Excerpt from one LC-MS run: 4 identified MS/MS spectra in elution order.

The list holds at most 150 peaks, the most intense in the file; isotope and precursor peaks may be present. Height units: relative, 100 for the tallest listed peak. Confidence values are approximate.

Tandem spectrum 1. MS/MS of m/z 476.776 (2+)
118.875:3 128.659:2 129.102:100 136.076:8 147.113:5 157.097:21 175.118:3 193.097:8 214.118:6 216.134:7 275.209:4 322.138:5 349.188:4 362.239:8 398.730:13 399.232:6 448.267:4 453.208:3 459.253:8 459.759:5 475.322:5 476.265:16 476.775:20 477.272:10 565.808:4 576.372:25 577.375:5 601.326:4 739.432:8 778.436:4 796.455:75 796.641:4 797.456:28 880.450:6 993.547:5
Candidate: GVGYTLSKK, firm
Residues whose order the peaks leave open: T5-L6
Annotation: 129.102 (a2) | 136.076 (Y immonium) | 147.113 (y1) | 157.097 (b2) | 214.118 (b3) | 216.134 (int SK) | 275.209 (y2) | 322.138 (int GYT) | 362.239 (y3) | 398.730 (y7^2) | 399.232 (y7^2 iso1) | 448.267 (y8^2) | 476.775 (parent^2) | 477.272 (parent^2 iso1) | 576.372 (y5) | 577.375 (y5 iso1) | 739.432 (y6) | 778.436 (y7-H2O) | 796.455 (y7) | 797.456 (y7 iso1)

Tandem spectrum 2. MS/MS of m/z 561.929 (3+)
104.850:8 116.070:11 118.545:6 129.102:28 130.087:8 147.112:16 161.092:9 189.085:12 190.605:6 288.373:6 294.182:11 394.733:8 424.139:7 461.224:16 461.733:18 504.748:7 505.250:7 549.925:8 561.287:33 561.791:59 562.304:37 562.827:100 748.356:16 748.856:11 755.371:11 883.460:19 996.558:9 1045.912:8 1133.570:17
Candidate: STTNM[Oxidation]SEEDIDKAVK, good
Residues whose order the peaks leave open: S1-T2, T3-M5, S6-E8, D9-V14
Annotation: 129.102 (y1-H2O) | 130.087 (y1-NH3) | 147.112 (y1) | 161.092 (a2) | 189.085 (b2) | 394.733 (y7^2) | 748.356 (y13^2) | 748.856 (y13^2 iso1) | 1133.570 (y10)

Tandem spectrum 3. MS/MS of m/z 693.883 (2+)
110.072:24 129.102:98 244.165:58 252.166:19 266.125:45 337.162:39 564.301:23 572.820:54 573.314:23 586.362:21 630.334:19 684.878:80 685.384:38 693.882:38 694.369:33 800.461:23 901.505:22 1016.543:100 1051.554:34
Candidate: ELKDTDVQILGR, good
Residues whose order the peaks leave open: E1-L2, D6-V7, Q8-R12
Annotation: 564.301 (y10-NH3^2) | 572.820 (y10^2) | 586.362 (y5) | 684.878 (parent-H2O^2) | 685.384 (parent-H2O^2 iso1) | 693.882 (parent^2) | 800.461 (y7) | 901.505 (y8) | 1016.543 (y9)

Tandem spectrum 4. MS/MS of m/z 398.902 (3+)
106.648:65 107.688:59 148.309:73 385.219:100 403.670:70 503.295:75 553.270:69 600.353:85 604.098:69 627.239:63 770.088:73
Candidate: DRLPLPASIGR, good
Residues whose order the peaks leave open: D1-L3, P4-L5, A7-R11
Annotation: 385.219 (b3) | 503.295 (y5) | 600.353 (y6)

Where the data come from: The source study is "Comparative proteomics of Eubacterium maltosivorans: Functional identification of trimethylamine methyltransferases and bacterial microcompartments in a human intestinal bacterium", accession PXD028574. Organism: Eubacterium maltosivorans. Conditions of this sample: material: cells; medium: basal medium with 2.5 g/L peptone and 2.5 g/L yeast extract; treatment: carnitine; dose: 20 mM; time: late exponential phase. Protein digestion was performed with trypsin. The instrument in this experiment was Orbitrap Exploris 480; ions were fragmented by HCD.